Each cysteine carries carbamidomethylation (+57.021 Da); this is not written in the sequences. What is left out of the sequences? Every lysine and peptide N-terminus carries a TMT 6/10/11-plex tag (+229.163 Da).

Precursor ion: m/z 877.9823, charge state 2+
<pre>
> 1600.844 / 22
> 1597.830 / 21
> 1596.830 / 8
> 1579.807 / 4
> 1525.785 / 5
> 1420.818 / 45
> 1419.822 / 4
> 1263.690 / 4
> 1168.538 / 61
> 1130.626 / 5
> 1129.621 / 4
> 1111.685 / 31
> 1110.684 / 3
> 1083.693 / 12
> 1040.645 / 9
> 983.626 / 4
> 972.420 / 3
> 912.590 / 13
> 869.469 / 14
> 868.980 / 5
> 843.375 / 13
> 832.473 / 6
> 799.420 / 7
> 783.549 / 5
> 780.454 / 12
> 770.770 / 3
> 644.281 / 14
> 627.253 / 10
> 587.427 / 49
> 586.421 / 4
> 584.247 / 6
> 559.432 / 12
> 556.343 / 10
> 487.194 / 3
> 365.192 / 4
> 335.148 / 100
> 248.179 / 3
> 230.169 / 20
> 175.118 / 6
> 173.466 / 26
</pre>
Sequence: KPVEAGAPPDCR
Match probability: 99%
Chemical formula: C70[13C]8H129N19[15N]2O22S
Share of listed intensity explained: 74%
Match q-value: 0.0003
Protein: Actin-related protein 4 (CTHT_0055020, G0SBW4)
Location: 255-266
Taxon: Chaetomium thermophilum
Interpreted peaks:
<pre>
> 1600.844 / 22 unknown
> 1597.830 / 21 unknown
> 1596.830 / 8 unknown
> 1579.807 / 4 unknown
> 1525.785 / 5 unknown
> 1420.818 / 45 b10
> 1419.822 / 4 unknown
> 1263.690 / 4 unknown
> 1168.538 / 61 y11
> 1130.626 / 5 unknown
> 1129.621 / 4 unknown
> 1111.685 / 31 b7
> 1110.684 / 3 unknown
> 1083.693 / 12 a7
> 1040.645 / 9 b6
> 983.626 / 4 b5
> 972.420 / 3 y9
> 912.590 / 13 b4
> 869.469 / 14 prec-NH3++
> 868.980 / 5 prec-H2O++
> 843.375 / 13 y8
> 832.473 / 6 unknown
> 799.420 / 7 unknown
> 783.549 / 5 b3
> 780.454 / 12 unknown
> 770.770 / 3 unknown
> 644.281 / 14 y5
> 627.253 / 10 y5-NH3
> 587.427 / 49 b1
> 586.421 / 4 unknown
> 584.247 / 6 unknown
> 559.432 / 12 a1
> 556.343 / 10 b7++
> 487.194 / 3 unknown
> 365.192 / 4 unknown
> 335.148 / 100 y2
> 248.179 / 3 unknown
> 230.169 / 20 whole tag
> 175.118 / 6 y1
> 173.466 / 26 unknown
</pre>

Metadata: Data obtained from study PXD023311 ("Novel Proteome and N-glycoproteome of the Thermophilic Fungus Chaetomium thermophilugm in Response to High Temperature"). Sample organism: Thermochaetoides thermophila. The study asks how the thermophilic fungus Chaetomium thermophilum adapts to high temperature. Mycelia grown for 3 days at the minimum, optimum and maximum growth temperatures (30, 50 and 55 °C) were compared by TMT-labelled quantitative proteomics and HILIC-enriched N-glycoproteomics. The sample: strain: CGMCC 3.17990; material: mycelium; medium: CCM medium; time: 3 days growth; temperature: 30, 50 and 55 °C mixed in one TMT set; fraction: 1. The peptides result from digestion with trypsin. Instrument: Q Exactive Plus; fragmentation: HCD.